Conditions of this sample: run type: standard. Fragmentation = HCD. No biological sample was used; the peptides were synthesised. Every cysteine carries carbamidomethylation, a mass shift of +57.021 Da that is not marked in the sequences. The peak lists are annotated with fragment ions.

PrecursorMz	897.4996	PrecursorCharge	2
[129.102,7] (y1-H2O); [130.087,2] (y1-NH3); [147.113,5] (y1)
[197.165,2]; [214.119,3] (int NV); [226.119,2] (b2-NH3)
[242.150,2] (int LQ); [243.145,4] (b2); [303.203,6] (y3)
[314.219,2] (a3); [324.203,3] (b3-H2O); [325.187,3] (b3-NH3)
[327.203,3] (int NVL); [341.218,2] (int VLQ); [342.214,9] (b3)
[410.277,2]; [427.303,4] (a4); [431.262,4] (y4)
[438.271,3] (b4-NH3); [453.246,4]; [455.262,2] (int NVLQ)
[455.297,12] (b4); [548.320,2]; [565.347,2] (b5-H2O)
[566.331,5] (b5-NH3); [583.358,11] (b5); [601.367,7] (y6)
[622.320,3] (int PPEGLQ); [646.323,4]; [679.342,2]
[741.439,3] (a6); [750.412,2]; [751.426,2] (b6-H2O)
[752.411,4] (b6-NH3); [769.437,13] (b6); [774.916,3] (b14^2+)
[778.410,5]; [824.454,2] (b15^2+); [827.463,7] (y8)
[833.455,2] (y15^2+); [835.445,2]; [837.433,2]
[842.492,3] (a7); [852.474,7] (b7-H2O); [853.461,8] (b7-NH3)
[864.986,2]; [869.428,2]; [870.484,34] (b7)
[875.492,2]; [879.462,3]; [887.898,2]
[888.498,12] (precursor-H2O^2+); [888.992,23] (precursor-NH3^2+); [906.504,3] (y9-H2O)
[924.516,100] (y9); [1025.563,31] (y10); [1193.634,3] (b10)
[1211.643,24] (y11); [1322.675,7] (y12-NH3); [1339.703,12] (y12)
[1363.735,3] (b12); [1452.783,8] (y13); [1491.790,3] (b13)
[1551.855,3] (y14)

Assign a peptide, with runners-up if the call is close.
1) KNVLQWTPPEGLQGVK - 99%

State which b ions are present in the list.
b2, b3, b4, b5, b6, b7, b10, b12, b13, b14 and b15.

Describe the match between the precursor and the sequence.
The theoretical value, m/z 897.4991, yields a relative error of +0.6 ppm.